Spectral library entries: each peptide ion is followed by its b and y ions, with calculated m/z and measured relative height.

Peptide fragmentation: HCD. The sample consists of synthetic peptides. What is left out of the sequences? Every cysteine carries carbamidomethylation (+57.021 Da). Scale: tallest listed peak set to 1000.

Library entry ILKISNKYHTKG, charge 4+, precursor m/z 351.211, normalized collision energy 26
204.134/120 y(2)
221.624/30 y(4)(2+)
227.175/20 b(2)
303.156/60 y(5)(2+)
305.182/130 y(3)
355.270/50 b(3)
367.203/50 y(6)(2+)
392.556/290 y(10)(3+)
424.225/140 y(7)(2+)
430.251/540 y(11)(3+)
442.241/150 y(4)
467.741/440 y(8)(2+)
524.283/1000 y(9)(2+)
588.330/380 y(10)(2+)
605.304/150 y(5)
733.399/50 y(6)
847.442/60 y(7)
934.474/160 y(8)
1047.558/20 y(9)

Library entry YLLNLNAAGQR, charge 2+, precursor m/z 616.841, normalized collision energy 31
175.119/250 y(1)
277.155/940 b(2)
360.199/170 y(3)
390.239/90 b(3)
431.236/250 y(4)
478.767/60 y(9)(2+)
502.273/620 y(5)
504.282/90 b(4)
616.316/800 y(6)
729.400/480 y(7)
731.409/50 b(6)
843.443/940 y(8)
956.527/1000 y(9)
1069.611/80 y(10)

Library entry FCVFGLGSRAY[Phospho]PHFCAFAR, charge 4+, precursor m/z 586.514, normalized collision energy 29
175.119/10 y(1)
308.106/270 b(2)
407.175/50 b(3)
464.262/30 y(4)
503.240/60 y(8)(2+)
512.755/60 b(9)(2+)
540.569/40 y(13)(3+)
548.274/10 b(10)(2+)
578.264/50 y(14)(3+)
597.271/260 y(15)(3+)
624.292/80 y(5)
646.294/890 y(16)(3+)
679.317/1000 y(17)(3+)
732.660/250 y(18)(3+)
771.361/90 y(6)
781.840/20 y(12)(2+)
810.350/130 y(13)(2+)
866.893/30 y(14)(2+)
895.403/290 y(15)(2+)
908.420/20 y(7)
968.937/220 y(16)(2+)
1005.472/20 y(8)
1024.503/30 b(9)

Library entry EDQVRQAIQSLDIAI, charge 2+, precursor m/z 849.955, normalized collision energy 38
132.102/140 y(1)
203.139/260 y(2)
245.077/40 b(2)
373.135/110 b(3)
414.204/230 b(7)(2+)
470.746/70 b(8)(2+)
472.204/30 b(4)
534.775/70 b(9)(2+)
578.291/80 b(10)(2+)
628.305/220 b(5)
756.363/160 b(6)
827.401/690 b(7)
940.485/1000 b(8)
1068.543/430 b(9)
1155.575/170 b(10)
1227.706/50 y(11)
1268.659/70 b(11)
1383.686/840 b(12)

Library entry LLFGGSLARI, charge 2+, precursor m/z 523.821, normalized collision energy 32
227.175/250 b(2)
359.240/30 y(3)
410.737/60 y(8)(2+)
472.324/40 y(4)
559.356/40 y(5)
616.378/170 y(6)
673.399/600 y(7)
820.468/1000 y(8)
933.552/70 y(9)

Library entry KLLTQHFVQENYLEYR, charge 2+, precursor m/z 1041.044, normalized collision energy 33
175.119/240 y(1)
242.186/60 b(2)
338.182/590 y(2)
355.270/160 b(3)
456.318/110 b(4)
467.225/140 y(3)
580.309/120 y(4)
584.377/210 b(5)
612.840/20 b(10)(2+)
669.862/20 b(11)(2+)
721.436/300 b(6)
743.372/110 y(5)
749.360/340 y(11)(2+)
751.394/70 b(12)(2+)
807.936/30 b(13)(2+)
813.389/30 y(12)(2+)
857.415/260 y(6)
863.913/240 y(13)(2+)
868.504/250 b(7)
920.455/440 y(14)(2+)
953.989/20 b(15)(2+)
967.572/190 b(8)
976.997/270 y(15)(2+)
986.458/280 y(7)
1095.631/80 b(9)
1114.516/640 y(8)
1213.585/790 y(9)
1224.674/60 b(10)
1338.716/50 b(11)
1360.653/1000 y(10)
1497.712/860 y(11)
1501.780/40 b(12)
1614.864/50 b(13)
1625.771/270 y(12)
1726.818/240 y(13)
1743.906/90 b(14)
1839.902/40 y(14)

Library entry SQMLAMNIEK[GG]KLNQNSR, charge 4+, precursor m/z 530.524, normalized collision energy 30
175.119/180 y(1)
216.098/990 b(2)
262.151/100 y(2)
347.138/140 b(3)
376.194/170 y(3)
460.222/60 b(4)
504.252/200 y(4)
551.310/420 y(8)(2+)
591.653/40 y(14)(3+)
615.831/680 y(9)(2+)
618.295/590 y(5)
672.373/520 y(10)(2+)
729.395/810 y(11)(2+)
731.379/530 y(6)
794.915/490 y(12)(2+)
830.433/1000 y(13)(2+)
859.474/370 y(7)
886.975/180 y(14)(2+)

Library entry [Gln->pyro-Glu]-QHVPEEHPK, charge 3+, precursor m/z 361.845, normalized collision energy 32
147.113/130 y(1)
191.116/40 y(3)(2+)
244.166/340 y(2)
249.098/1000 b(2)
348.167/270 b(3)
368.685/170 y(6)(2+)
381.224/40 y(3)
445.219/30 b(4)
510.267/30 y(4)
574.262/40 b(5)
639.310/80 y(5)
736.362/40 y(6)

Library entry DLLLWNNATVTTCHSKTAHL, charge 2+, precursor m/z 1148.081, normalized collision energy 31
229.118/420 b(2)
269.161/270 y(2)
340.198/80 y(3)
342.202/1000 b(3)
441.246/90 y(4)
455.286/370 b(4)
569.341/70 y(5)
641.366/140 b(5)
656.373/110 y(6)
755.409/60 b(6)
770.880/50 y(14)(2+)
793.432/110 y(7)
827.902/120 y(15)(2+)
869.452/40 b(7)
920.942/310 y(16)(2+)
940.489/100 b(8)
953.462/110 y(8)
977.484/190 y(17)(2+)
1034.026/90 y(18)(2+)
1054.510/130 y(9)
1082.534/160 b(19)(2+)
1155.557/300 y(10)
1254.626/130 y(11)
1355.674/140 y(12)
1426.711/40 y(13)

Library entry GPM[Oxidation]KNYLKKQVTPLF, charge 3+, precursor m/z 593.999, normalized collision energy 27
155.081/23 b(2)
166.086/1000 y(1)
279.170/93 y(2)
354.163/23 b(6)(2+)
376.223/489 y(3)
410.705/70 b(7)(2+)
430.212/47 b(4)
474.752/23 b(8)(2+)
477.271/116 y(4)
538.800/23 b(9)(2+)
602.829/47 b(10)(2+)
652.363/163 b(11)(2+)
702.887/954 b(12)(2+)
707.318/70 b(6)
751.413/47 b(13)(2+)
807.955/931 b(14)(2+)
813.458/47 y(13)(2+)
820.402/70 b(7)